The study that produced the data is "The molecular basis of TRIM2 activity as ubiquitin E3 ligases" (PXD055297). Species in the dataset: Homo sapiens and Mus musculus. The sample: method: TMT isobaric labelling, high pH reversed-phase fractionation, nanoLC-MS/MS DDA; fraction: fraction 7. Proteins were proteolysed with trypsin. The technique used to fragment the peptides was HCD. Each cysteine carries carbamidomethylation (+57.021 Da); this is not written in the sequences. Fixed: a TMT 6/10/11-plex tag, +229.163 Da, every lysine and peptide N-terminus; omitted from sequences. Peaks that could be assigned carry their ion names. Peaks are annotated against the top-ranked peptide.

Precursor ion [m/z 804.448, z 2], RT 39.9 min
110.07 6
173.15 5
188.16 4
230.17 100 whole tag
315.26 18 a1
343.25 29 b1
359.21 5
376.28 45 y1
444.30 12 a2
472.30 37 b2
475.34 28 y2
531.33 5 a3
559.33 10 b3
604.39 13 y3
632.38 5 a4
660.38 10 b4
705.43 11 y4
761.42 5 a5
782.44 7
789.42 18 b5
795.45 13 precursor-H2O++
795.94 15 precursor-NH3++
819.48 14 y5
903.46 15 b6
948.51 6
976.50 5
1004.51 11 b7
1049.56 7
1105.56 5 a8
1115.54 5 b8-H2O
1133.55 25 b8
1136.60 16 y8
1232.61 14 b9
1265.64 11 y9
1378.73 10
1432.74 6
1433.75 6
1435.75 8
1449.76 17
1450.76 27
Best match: LESTENTEVK
Assignment confidence: 99%
Not ruled out: none close
Mods: only the fixed ones; Formula: C63[13C]8H120N14[15N]2O25; Calculated mass: 1606.8820 Da; Share of listed intensity explained: 80%; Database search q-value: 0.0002; Measured neutral mass: 1606.881 Da; Residues the ladder does not order: none